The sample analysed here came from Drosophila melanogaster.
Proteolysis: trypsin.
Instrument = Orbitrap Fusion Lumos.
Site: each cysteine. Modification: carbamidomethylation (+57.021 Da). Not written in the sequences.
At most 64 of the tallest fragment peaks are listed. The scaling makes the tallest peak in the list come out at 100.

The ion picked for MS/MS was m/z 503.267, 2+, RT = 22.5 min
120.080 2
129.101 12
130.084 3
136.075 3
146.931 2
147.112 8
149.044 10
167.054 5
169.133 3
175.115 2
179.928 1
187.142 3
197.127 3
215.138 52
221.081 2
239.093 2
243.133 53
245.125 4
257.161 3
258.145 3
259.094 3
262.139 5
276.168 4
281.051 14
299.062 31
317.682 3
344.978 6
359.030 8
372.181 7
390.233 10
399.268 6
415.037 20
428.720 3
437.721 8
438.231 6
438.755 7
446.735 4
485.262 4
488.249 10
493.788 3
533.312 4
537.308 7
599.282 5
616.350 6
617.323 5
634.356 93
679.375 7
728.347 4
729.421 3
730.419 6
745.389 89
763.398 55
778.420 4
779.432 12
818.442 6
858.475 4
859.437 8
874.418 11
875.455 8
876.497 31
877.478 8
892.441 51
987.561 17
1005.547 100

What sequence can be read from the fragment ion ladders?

Precursor at m/z 503.267 and 2+, hence neutral mass 1004.519 Da.

y-ion ladder, read starting at the C-terminus, from H2O plus a proton (19.018):
y1 147.112: +128.094 = K
y2 262.139: +115.027 = D
y3 390.233: +128.094 = K
y4 537.308: +147.075 = F
y5 634.356: +97.048 = P
y6 763.398: +129.042 = E
y7 892.441: +129.043 = E
Step from the final y ion to the whole peptide (MH+): 113.09 = L/I

Reading the b ions from the N-terminus, with a proton (1.007) as the start:
b2 243.133: +242.126 = a gap (could be E + L/I, or K + N, in either order)
b3 372.181: +129.048 = E

Assigned peptide LEEPFKDK, theoretical mass 1004.518 Da. The ladders do not distinguish L from I.

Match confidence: 99%
What each peak is: 120.080 F immonium, 129.101 y1-H2O, 130.084 y1-NH3, 147.112 y1, 215.138 a2, 243.133 b2, 259.094 int(EE), 262.139 y2, 317.682 y5²⁺, 372.181 b3, 390.233 y3, 437.721 y7-H2O²⁺, 488.249 int(PFKD), 537.308 y4, 616.350 y5-H2O, 617.323 y5-NH3, 634.356 y5, 745.389 y6-H2O, 763.398 y6, 874.418 y7-H2O, 892.441 y7